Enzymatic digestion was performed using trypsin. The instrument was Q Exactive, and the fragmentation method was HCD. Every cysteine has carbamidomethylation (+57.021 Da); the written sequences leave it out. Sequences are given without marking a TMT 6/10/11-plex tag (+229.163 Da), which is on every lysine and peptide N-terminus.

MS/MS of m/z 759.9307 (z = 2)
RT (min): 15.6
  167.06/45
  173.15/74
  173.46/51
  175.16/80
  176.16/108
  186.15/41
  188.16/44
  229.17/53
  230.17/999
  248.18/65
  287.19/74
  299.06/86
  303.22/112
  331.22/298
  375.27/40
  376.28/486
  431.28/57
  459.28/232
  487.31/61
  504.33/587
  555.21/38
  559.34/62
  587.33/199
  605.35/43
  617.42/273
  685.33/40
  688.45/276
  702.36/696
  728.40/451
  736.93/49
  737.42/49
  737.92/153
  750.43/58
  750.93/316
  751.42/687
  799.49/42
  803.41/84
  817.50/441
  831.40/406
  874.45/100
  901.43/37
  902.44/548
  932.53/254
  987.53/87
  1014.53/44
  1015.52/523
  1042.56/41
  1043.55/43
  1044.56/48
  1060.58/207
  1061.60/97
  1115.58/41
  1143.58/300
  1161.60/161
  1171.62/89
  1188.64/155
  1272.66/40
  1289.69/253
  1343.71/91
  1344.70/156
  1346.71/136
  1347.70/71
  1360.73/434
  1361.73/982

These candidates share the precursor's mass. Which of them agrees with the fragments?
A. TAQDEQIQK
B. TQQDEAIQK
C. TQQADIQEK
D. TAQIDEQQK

Which one? B, TQQDEAIQK.

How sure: near certain, 99%
What each peak is: 230.17 (intact tag), 303.22 (a1), 331.22 (b1), 376.28 (y1), 431.28 (a2), 459.28 (b2), 487.31 (y2-NH3), 504.33 (y2), 559.34 (a3), 587.33 (b3), 617.42 (y3), 685.33 (b4-NH3), 688.45 (y4), 702.36 (b4), 750.93 (p-H2O++), 751.42 (p-NH3++), 799.49 (y5-H2O), 803.41 (a5), 817.50 (y5), 831.40 (b5), 874.45 (a6), 902.44 (b6), 932.53 (y6), 987.53 (a7), 1015.52 (b7), 1042.56 (y7-H2O), 1043.55 (y7-NH3), 1044.56 (y7-NH3 M+1), 1060.58 (y7), 1115.58 (a8), 1143.58 (b8), 1171.62 (y8-NH3), 1188.64 (y8)